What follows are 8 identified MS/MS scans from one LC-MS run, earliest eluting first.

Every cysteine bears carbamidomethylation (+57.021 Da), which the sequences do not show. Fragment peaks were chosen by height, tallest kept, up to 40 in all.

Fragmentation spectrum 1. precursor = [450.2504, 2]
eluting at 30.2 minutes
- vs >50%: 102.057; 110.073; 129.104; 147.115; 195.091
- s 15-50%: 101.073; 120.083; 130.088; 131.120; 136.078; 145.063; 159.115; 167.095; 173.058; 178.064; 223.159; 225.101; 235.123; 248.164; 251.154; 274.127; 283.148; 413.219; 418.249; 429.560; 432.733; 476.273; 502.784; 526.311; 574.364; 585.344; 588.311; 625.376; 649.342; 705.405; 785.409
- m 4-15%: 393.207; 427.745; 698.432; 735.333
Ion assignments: 110.073 [immonium H], 130.088 [y1-NH3], 147.115 [y1], 167.095 [a2], 195.091 [b2], 413.219 [y7-NH3^2+], 574.364 [y5], 705.405 [y6]
Proposed peptides:
1) GHMSLQVK: 90%

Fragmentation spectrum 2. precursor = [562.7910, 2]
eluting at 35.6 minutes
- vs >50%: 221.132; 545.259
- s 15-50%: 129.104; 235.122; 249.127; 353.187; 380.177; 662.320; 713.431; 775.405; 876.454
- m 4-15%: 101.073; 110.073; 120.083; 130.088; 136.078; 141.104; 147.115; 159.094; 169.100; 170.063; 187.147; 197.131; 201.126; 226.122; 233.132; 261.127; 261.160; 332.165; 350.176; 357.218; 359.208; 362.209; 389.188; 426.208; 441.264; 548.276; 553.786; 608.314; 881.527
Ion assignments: 120.083 [immonium F], 129.104 [y1-H2O], 130.088 [y1-NH3], 147.115 [y1], 221.132 [a2], 249.127 [b2], 261.160 [y2], 332.165 [b3-H2O], 350.176 [b3], 362.209 [y3], 548.276 [y5], 553.786 [precursor-H2O^2+], 662.320 [y6], 775.405 [y7], 876.454 [y8]
Proposed peptides:
1) TFTINGETNK: 99%

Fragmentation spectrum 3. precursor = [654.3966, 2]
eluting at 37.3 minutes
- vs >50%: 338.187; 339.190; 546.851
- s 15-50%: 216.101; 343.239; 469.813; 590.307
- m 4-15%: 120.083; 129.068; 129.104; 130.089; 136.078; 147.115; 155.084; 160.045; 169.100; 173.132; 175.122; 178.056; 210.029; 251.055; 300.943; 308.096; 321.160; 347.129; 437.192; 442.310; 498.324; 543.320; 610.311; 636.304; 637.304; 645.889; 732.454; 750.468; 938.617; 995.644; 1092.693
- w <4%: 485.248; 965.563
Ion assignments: 129.104 [y1-H2O], 130.089 [y1-NH3], 147.115 [y1], 216.101 [b2], 343.239 [y3], 442.310 [y4], 469.813 [y9^2+], 498.324 [y10^2+], 546.851 [y11^2+], 645.889 [precursor-NH3^2+], 938.617 [y9], 965.563 [b10], 995.644 [y10], 1092.693 [y11]
Proposed peptides:
1) TNPGPSALKVPVK: 99%

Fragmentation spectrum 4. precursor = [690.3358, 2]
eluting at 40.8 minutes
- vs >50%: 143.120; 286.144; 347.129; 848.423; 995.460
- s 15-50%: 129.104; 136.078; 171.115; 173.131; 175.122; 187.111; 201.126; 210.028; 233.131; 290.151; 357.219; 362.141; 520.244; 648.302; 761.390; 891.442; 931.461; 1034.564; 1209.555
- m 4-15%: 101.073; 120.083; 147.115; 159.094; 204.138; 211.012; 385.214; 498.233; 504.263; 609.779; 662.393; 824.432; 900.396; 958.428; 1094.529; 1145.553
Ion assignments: 101.073 [immonium Q], 143.120 [a2], 171.115 [b2], 173.131 [int. SL-CO], 175.122 [y1], 201.126 [int. SL], 286.144 [b3], 290.151 [y2], 357.219 [a4], 362.141 [int. DVM[Oxidation]], 385.214 [b4], 498.233 [y8^2+], 520.244 [y4], 648.302 [y5], 761.390 [y6], 848.423 [y7], 931.461 [y8-CH4SO], 995.460 [y8], 1094.529 [y9], 1145.553 [y10-CH4SO], 1209.555 [y10]
Proposed peptides:
1) GIDVM[Oxidation]SLQTEDR: 99%

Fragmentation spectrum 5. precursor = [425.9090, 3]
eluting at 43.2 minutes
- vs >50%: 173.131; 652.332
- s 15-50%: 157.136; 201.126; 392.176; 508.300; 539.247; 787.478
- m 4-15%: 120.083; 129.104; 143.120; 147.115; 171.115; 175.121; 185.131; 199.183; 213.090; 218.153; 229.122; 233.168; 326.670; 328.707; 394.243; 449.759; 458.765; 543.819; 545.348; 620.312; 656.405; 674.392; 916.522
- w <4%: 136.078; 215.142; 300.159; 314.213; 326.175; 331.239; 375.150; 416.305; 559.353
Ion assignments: 120.083 [immonium F], 129.104 [y1-H2O], 147.115 [y1], 201.126 [y2-NH3], 218.153 [y2], 314.213 [y3-NH3], 328.707 [y6^2+], 331.239 [y3], 559.353 [y5], 620.312 [b5], 656.405 [y6]
Proposed peptides:
1) KQTFDPDILAK: 99%

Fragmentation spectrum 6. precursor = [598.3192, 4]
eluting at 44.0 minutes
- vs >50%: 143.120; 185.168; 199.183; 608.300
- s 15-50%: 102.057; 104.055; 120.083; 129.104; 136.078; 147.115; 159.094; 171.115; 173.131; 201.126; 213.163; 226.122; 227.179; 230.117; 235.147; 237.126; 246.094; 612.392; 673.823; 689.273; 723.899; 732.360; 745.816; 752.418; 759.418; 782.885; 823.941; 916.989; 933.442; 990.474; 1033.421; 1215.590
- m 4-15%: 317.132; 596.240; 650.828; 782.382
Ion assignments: 102.057 [immonium E], 136.078 [immonium Y], 143.120 [a2], 159.094 [immonium W], 171.115 [b2], 612.392 [y5], 723.899 [y12^2+], 759.418 [y13^2+], 823.941 [y14^2+], 916.989 [y15^2+]
Proposed peptides:
1) GLSATQWEAYNDADKKPLLNR: 90%

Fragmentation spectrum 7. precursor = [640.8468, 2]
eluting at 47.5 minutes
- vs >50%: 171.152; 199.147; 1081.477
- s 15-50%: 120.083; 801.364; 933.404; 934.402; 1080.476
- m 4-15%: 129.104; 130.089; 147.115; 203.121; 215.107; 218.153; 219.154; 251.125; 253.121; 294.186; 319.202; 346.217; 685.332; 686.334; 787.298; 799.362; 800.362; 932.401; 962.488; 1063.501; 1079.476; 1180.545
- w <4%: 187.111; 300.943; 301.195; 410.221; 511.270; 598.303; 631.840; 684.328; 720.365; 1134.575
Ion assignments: 120.083 [immonium F], 129.104 [y1-H2O], 130.089 [y1-NH3], 147.115 [y1], 218.153 [y2], 319.202 [y3], 631.840 [precursor-H2O^2+], 720.365 [b6], 962.488 [b8], 1134.575 [b10]
Proposed peptides:
1) GLRDFMLETAK: 90%

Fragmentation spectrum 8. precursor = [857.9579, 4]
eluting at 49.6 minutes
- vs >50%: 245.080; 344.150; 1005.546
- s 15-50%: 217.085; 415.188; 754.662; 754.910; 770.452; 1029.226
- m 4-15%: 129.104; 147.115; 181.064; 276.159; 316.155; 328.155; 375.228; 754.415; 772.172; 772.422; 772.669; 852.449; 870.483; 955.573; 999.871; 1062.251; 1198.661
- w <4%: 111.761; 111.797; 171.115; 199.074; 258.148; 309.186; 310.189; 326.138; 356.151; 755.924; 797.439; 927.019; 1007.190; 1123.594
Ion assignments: 129.104 [y1-H2O], 147.115 [y1], 171.115 [int. VA], 217.085 [a2], 245.080 [b2], 258.148 [y2-H2O], 276.159 [y2], 316.155 [a3], 326.138 [b3-H2O], 344.150 [b3], 356.151 [int. PEE], 375.228 [y3], 415.188 [b4], 755.924 [y14^2+], 770.452 [y7], 772.172 [y28^4+], 772.422 [y28^4+ M+1], 772.669 [y28^4+ M+2], 870.483 [y16^2+], 927.019 [y17^2+], 955.573 [y9], 1005.546 [y27^3+], 1029.226 [y28^3+], 1062.251 [y29^3+], 1198.661 [y11]
Proposed peptides:
1) DEVAPEELAHEKEVLTQQALNEGKPANIVEK: 90%

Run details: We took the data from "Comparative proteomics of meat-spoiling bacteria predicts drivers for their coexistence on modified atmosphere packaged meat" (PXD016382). The sample: material: bacterial cells; medium: meat simulation medium; time: exponential growth phase. Proteolysis: trypsin. Instrument: Q Exactive HF-X, HCD.